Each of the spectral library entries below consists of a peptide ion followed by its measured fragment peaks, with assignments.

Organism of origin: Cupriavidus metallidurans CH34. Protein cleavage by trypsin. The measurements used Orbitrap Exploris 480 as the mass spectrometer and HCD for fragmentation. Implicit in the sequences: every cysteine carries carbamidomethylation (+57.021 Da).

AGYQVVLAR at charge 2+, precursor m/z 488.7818
102.0551	3	?
110.0714	9	?
112.0872	3	R-NH3 immonium
116.0164	22	?
119.0490	3	?
120.0805	100	?
127.0502	3	?
129.0655	6	b2
129.1018	21	?
130.0862	7	?
133.0429	40	?
136.0754	83	Y immonium
136.0880	4	?
141.1018	6	?
147.1119	13	?
150.1891	3	?
155.1178	4	?
157.0604	8	?
158.0931	4	y1-NH3
166.0614	3	?
169.0970	4	?
173.1287	12	?
175.0709	5	?
175.1184	33	y1
183.1124	7	?
185.1636	3	?
186.1233	12	?
191.1177	25	?
192.0771	7	?
193.0973	4	?
200.1392	8	?
201.1235	7	?
203.0654	12	?
204.1346	24	?
209.1029	42	?
211.1090	4	?
219.1134	14	?
222.1240	11	?
228.1342	7	?
235.1066	13	?
238.1194	3	?
246.1552	5	y2
263.1039	3	?
263.1409	3	?
272.0703	3	?
279.6283	3	?
283.1421	12	?
290.0815	3	?
292.1294	9	b3
296.1949	3	?
302.1382	3	?
342.2167	3	y3-NH3
346.1520	3	?
350.1351	10	?
357.1766	3	?
359.2407	9	y3
362.2120	4	?
364.1638	36	?
372.1653	54	?
393.6888	3	?
419.2336	4	?
428.1950	6	?
443.2419	4	?
451.2664	7	?
458.3084	12	y4
471.2333	25	?
474.2664	5	?
475.1931	20	?
476.2032	3	?
493.2052	16	?
500.7653	6	?
529.3004	3	?
538.2965	31	?
540.2598	6	?
541.2560	4	?
557.3736	17	y5
565.7825	3	?
574.2992	6	?
589.2943	9	?
603.2695	6	?
606.2905	11	?
631.2627	23	?
660.3281	27	?
661.3456	3	?
668.4080	6	y6-NH3
675.3646	3	?
675.8283	3	?
685.4361	9	y6
703.3088	10	?
720.3372	8	?
723.4158	20	?
744.3538	3	?
759.3994	16	?
777.4454	3	?
792.4313	3	?
803.4028	4	?
820.4335	6	?
837.4574	33	?
848.4245	4	?
1000.5210	23	?
Probability: 99%

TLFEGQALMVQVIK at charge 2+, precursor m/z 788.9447
152.0565	7	?
157.1345	8	?
158.0928	7	?
159.0771	13	?
159.0912	41	?
169.0976	14	?
169.1342	18	?
171.1132	18	?
173.1279	14	?
175.1187	17	?
183.1114	11	?
183.1496	22	?
185.0919	8	?
185.1290	16	?
185.1651	9	?
186.0880	9	?
187.1439	100	a2
199.1810	10	?
201.0875	11	?
201.1237	21	?
211.1424	11	?
212.1040	19	?
213.0855	12	?
213.1613	12	?
215.1386	70	b2
217.1358	13	?
226.1202	9	?
228.1342	18	?
235.1429	8	?
244.0986	7	?
245.1309	11	?
249.1232	22	?
260.1966	13	y2
270.1105	9	?
277.1185	27	?
312.1921	20	?
327.2042	10	internal VQV
344.1898	7	?
359.1773	10	?
359.2632	10	y3
458.2484	8	?
481.2393	9	?
487.3225	23	y4
543.2853	9	?
555.3022	7	?
567.2851	7	?
586.3862	10	y5
717.4332	18	y6
750.3808	9	?
764.7089	10	?
765.0439	11	?
767.3976	32	?
770.4012	11	?
827.4496	8	?
830.5204	20	y7
859.4717	10	?
866.4775	12	?
901.5544	19	y8
905.4692	9	?
917.4775	19	?
1012.5531	11	?
1069.5492	8	?
1086.6304	25	y10
1087.6085	12	?
1146.5645	9	?
1215.6731	15	y11
1362.7188	14	y12
1363.7513	15	?
1612.5493	12	?
Probability: 99%

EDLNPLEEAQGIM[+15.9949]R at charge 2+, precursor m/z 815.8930
169.1341	6	?
173.0922	5	?
175.1185	21	y1
181.0597	4	?
183.1122	9	?
183.1489	24	?
185.1644	12	?
187.1434	4	?
196.1447	4	?
197.1280	12	?
199.0714	8	?
199.1806	20	?
200.1403	4	?
201.1237	9	?
207.1131	6	?
211.1094	4	?
211.1433	14	?
212.1032	4	?
213.1595	9	?
214.1544	23	?
217.0825	9	a2
224.1390	4	?
227.0664	11	b2-H2O
227.1752	24	?
228.1337	18	?
229.1165	4	?
233.1275	18	?
235.1075	7	?
242.1494	14	?
245.0766	51	b2
258.1546	4	y2-CH4SO
261.1236	15	?
294.1449	6	?
297.0710	5	?
303.2128	7	?
308.1617	5	?
312.1572	6	?
317.2162	6	?
322.1546	5	y2
325.1894	5	?
326.2443	4	?
332.1614	13	?
340.1448	7	b3-H2O
340.1885	11	internal PLE
341.2179	7	?
358.1623	14	b3
391.1597	4	?
403.1946	4	?
409.1717	13	?
427.1820	3	?
428.2631	10	y4-CH4SO
454.1937	8	b4-H2O
455.1899	4	?
469.2286	4	internal PLEE
472.2043	4	b4
487.2972	7	?
492.2575	17	y4
539.2969	3	?
540.2769	4	?
548.2935	6	y10-CH4SO²⁺
552.2313	6	b5-NH3
556.3207	6	y5-CH4SO
569.2537	5	b5
571.2865	4	y10-H2O²⁺
580.2947	15	y10²⁺
584.2714	4	?
620.3208	11	y5
627.3586	14	y6-CH4SO
653.8215	9	?
665.3235	4	?
668.3305	3	?
691.3534	13	y6
698.3080	4	?
756.3986	24	y7-CH4SO
757.3898	6	?
797.4420	4	?
820.3956	23	y7
847.4317	4	?
867.4354	6	?
885.4402	38	y8-CH4SO
904.4433	24	?
931.4311	5	y8-H2O
949.4378	35	y8
975.4816	23	?
989.5342	6	?
998.5131	14	?
1046.5205	23	?
1062.5132	14	y9
1063.5336	5	?
1077.5574	6	?
1095.5774	100	y10-CH4SO
1126.5619	4	?
1141.5708	5	y10-H2O
1144.5587	4	?
1159.5742	52	y10
1175.6012	7	?
1209.5978	23	?
1273.6221	4	y11
1289.6624	8	?
1306.6371	45	?
Probability: 99%

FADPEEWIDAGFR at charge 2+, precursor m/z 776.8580
157.1346	4	?
158.0926	7	y1-NH3
159.0766	7	?
159.0919	9	W immonium
169.1338	12	?
171.1123	5	?
175.1187	30	y1
183.1494	6	?
185.0915	18	internal DP-CO
185.1290	5	?
185.1657	6	?
186.0881	5	?
186.1241	9	?
186.5847	3	?
187.1448	5	?
191.1177	58	a2
197.1287	10	?
199.1073	34	internal PE-CO
199.1811	8	?
200.1058	5	?
201.1233	9	internal ID-CO
204.1343	4	?
211.1441	8	?
213.0873	16	internal DP
213.1582	4	?
217.1361	4	?
219.1127	38	b2
227.1025	48	internal PE
228.1357	4	?
229.1178	9	internal ID
245.0759	5	?
245.1312	4	?
254.1515	4	?
259.0905	5	internal EE
262.1562	7	?
263.1016	6	?
263.1365	4	?
268.1641	5	?
286.1400	12	?
310.2117	4	?
316.1248	4	b3-H2O
328.1526	4	?
334.1398	29	b3
342.1295	18	internal DPE
356.1449	40	internal PEE
379.2110	17	y3
392.1402	4	?
407.2035	5	?
418.2067	7	?
427.1772	4	?
433.2186	4	y4-NH3
450.2451	87	y4
460.7050	4	?
471.1713	13	internal DPEE
514.2288	5	?
531.2892	9	?
542.2233	15	b5-H2O
548.2546	4	?
560.2328	4	b5
565.2710	49	y5
601.2823	7	y10-H2O²⁺
610.2898	18	y10²⁺
630.3641	6	?
638.3514	3	?
643.3224	4	?
655.3120	4	internal PEEWI
657.2527	6	?
678.3565	57	y6
793.4194	13	?
814.4534	6	?
822.5181	25	?
864.4379	84	y7
892.5033	4	?
893.4816	5	?
921.5864	5	?
975.4672	11	y8-H2O
985.5039	5	?
987.4432	4	?
993.4754	68	y8
1104.5104	14	y9-H2O
1122.5204	39	y9
1219.5724	100	y10
1221.5408	7	?
1317.5929	4	?
1334.5975	19	y11
1405.6393	5	y12
1406.6334	6	y12 isotope
Probability: 99%

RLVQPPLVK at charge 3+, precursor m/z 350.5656
110.0710	57	?
112.0870	19	R-NH3 immonium
120.0810	45	?
127.3458	10	?
129.1019	51	y1-H2O
130.0858	22	y1-NH3
131.0813	19	?
136.0757	36	?
147.1131	28	y1
157.1332	13	?
170.0599	20	?
170.5442	11	?
175.1192	45	?
183.1493	35	?
187.1439	100	?
211.1437	17	?
213.8173	12	?
215.1399	11	?
242.1965	12	a2
244.1663	21	?
246.1800	13	y2
270.1927	38	b2
272.1724	18	?
322.1882	11	?
338.1830	14	?
341.2661	28	a3
369.2615	45	b3
386.2863	19	?
456.3219	18	y4
485.2514	75	?
497.3246	15	b4
508.3001	19	?
553.3753	29	y5
820.5123	12	?
Probability: 99%